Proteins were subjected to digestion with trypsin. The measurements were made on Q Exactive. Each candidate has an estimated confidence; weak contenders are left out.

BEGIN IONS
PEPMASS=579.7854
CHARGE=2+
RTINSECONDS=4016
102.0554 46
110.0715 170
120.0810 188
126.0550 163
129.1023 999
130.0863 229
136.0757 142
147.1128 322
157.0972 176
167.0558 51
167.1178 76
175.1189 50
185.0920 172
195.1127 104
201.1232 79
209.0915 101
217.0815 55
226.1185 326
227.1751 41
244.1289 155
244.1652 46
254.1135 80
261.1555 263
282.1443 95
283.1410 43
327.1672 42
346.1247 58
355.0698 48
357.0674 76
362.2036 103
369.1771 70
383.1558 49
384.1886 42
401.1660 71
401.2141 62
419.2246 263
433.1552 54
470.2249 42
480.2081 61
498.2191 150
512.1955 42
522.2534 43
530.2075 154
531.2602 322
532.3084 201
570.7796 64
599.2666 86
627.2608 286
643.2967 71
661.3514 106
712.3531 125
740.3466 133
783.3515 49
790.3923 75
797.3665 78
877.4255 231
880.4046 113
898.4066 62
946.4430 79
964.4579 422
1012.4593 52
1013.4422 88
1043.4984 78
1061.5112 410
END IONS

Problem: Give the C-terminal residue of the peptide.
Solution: It is lysine (K).

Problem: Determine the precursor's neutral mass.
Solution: Computed: 1157.556 Da. Method: (m/z − 1.00728) × 2.

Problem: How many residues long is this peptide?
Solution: 11 residues.

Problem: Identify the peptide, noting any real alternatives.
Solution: PPSSEELGTNK
Confidence in the match: 99%

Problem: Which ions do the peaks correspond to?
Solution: immonium E = 102.0554; y(1)-H2O = 129.1023; y(1)-NH3 = 130.0863; y(1) = 147.1128; int(PS-CO) = 157.0972; a(2) = 167.1178; int(PS) = 185.0920; b(2) = 195.1127; int(SE) = 217.0815; y(2)-NH3 = 244.1289; y(2) = 261.1555; b(3) = 282.1443; int(SEE) = 346.1247; y(3) = 362.2036; b(4) = 369.1771; int(PSSE) = 401.1660; y(4)-H2O = 401.2141; y(4) = 419.2246; int(SSEE) = 433.1552; a(5) = 470.2249; b(5)-H2O = 480.2081; b(5) = 498.2191; y(10)-H2O 2+ = 522.2534; int(PSSEE) = 530.2075; y(10) 2+ = 531.2602; y(5) = 532.3084; p-H2O 2+ = 570.7796; a(6) = 599.2666; b(6) = 627.2608; int(PSSEEL) = 643.2967; y(6) = 661.3514; a(7) = 712.3531; b(7) = 740.3466; y(7) = 790.3923; b(8) = 797.3665; y(8) = 877.4255; b(9)-H2O = 880.4046; b(9) = 898.4066; y(9)-H2O = 946.4430; y(9) = 964.4579; b(10) = 1012.4593; y(10)-H2O = 1043.4984; y(10) = 1061.5112

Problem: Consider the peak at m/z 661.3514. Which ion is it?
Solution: The peak at m/z 661.3514 comes from y(6), that is, the last 6 residues (ELGTNK), charge 1+.